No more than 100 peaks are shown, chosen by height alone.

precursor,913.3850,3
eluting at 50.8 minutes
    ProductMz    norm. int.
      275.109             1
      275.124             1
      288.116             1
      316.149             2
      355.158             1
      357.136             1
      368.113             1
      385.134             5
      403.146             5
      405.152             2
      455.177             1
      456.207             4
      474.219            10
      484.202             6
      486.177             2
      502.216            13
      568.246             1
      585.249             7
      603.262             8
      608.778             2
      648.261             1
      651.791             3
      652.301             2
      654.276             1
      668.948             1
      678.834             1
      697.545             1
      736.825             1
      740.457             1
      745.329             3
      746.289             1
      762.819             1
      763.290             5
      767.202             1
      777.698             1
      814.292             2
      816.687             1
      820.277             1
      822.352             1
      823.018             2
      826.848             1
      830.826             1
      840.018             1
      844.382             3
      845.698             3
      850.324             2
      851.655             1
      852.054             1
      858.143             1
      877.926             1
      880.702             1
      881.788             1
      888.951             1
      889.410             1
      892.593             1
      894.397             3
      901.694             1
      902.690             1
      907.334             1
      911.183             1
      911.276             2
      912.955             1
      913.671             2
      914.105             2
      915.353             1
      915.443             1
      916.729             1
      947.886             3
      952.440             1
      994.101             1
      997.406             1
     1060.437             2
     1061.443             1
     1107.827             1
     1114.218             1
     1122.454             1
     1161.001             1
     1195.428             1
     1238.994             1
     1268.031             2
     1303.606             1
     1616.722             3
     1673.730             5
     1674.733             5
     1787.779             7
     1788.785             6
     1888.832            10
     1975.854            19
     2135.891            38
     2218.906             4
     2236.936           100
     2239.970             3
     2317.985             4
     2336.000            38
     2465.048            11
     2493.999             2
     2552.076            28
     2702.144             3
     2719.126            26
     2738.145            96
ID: GESEVTC[Carbamidomethyl]STNGQWSHSFPVC[Carbamidomethyl]DEPK, confident, 99%
PTMs: carbamidomethylation on C7 and carbamidomethylation on C20 | Calculated monoisotopic mass: 2737.1384 Da | Precursor error: -1.9 ppm | Backbone bonds with an ion: 14 of 23 | Protein match: Sushi domain-containing protein (LOC115158775, A0A674A7T7) | Protein positions: 267-290 | Neutral mass: 2737.133 Da
Fragment ions:
* 648.26 = y5
* 844.38 = y7
* 651.79 = y11++
* 1616.72 = y13
* 1673.73 = y14
* 1787.78 = y15
* 894.40 = y15++
* 1888.83 = y16
* 1975.85 = y17
* 2135.89 = y18
* 2236.94 = y19
* 2336.00 = y20
* 2465.05 = y21
* 822.35 = y21+++
* 2552.08 = y22
* 403.15 = b4
* 502.22 = b5
* 603.26 = b6
* 763.29 = b7
* 850.32 = b8
* 830.83 = b15++
* 947.89 = b17++
* 2218.91 = y19-H2O
* 2317.99 = y20-H2O
* 1268.03 = y22-NH3++
* 385.13 = b4-H2O
* 484.20 = b5-H2O
* 585.25 = b6-H2O
* 1238.99 = b22-H2O++
* 474.22 = a5
* 2738.15 = precursor
* 316.15 = internal-SEV
* 1674.73 = y14 isotope
* 1788.79 = y15 isotope

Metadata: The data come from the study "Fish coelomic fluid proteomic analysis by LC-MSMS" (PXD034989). Digestion of the proteins employed trypsin. Spectra were acquired on timsTOF Pro.